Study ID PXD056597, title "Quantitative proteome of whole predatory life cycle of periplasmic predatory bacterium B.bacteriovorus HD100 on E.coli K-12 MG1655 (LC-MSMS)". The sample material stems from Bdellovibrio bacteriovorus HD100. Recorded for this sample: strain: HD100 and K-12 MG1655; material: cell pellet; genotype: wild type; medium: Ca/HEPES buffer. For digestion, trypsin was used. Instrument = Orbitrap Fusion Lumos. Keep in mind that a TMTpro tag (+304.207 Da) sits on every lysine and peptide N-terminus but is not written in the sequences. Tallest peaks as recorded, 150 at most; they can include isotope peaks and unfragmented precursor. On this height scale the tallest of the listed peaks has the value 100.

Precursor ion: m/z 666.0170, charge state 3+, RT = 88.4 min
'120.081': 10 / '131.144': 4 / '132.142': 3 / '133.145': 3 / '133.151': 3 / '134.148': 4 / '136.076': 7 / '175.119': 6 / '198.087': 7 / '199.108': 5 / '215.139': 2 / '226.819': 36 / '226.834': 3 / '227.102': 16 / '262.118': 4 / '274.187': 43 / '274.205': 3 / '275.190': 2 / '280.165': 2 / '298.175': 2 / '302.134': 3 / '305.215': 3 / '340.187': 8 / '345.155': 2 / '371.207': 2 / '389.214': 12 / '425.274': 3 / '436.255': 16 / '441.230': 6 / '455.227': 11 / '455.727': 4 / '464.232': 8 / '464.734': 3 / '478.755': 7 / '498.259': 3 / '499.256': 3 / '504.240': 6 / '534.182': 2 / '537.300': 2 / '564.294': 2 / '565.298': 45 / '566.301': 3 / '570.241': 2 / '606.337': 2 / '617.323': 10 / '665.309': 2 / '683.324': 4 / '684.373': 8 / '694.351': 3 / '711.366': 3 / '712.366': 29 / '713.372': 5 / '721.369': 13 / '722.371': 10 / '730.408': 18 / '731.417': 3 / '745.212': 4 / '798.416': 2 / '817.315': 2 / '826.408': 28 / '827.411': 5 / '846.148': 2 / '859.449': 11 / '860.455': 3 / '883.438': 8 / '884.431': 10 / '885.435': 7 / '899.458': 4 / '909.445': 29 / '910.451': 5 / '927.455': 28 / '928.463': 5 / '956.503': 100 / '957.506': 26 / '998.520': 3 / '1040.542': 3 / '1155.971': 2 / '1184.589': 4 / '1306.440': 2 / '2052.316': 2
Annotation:
175.119	y1 +R
274.187	y2 +V
389.214	y3 +D
504.240	y4 +D
617.323	y5 +I
730.408	y6 +I
859.449	y7 +E
956.503	y8 +P
478.755	y8++
436.255	b1 +M
565.298	b2 +E
712.366	b3 +F
826.408	b4 +N
927.455	b5 +T
1040.542	b6 +I
371.207	y3-H2O
694.351	b3-H2O
909.445	b5-H2O
537.300	a2
684.373	a3
798.416	a4
899.458	a5
998.520	parent++
199.108	int(PE-CO)
215.139	int(TI)
227.102	int(PE)
262.118	int(FN)
340.187	int(IPE)
683.324	int(PEIIDD)
120.081	immonium F
305.215	intact tag
131.144	reporter ion
132.142	reporter ion
133.145	reporter ion
133.151	reporter ion
134.148	reporter ion
275.190	y2 iso1
566.301	b2 iso1
713.372	b3 iso1
731.417	y6 iso1
827.411	b4 iso1
860.455	y7 iso1
910.451	b5-H2O iso1
928.463	b5 iso1
957.506	y8 iso1
Candidate: MEFNTIPEIIDDVR
Posterior probability: 99%
Formula: C82[13C]7H143N19[15N]2O28S | Calculated mass: 1995.0308 Da | Intensity explained: 75% | Bonds covered: 13 of 13 | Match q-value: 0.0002 | Protein match: 3,4-dihydroxy-2-butanone 4-phosphate synthase (ribA, Q6MIV8) | Position in protein: 1-14 | Observed mass: 1995.029 Da | Residues the ladder does not order: none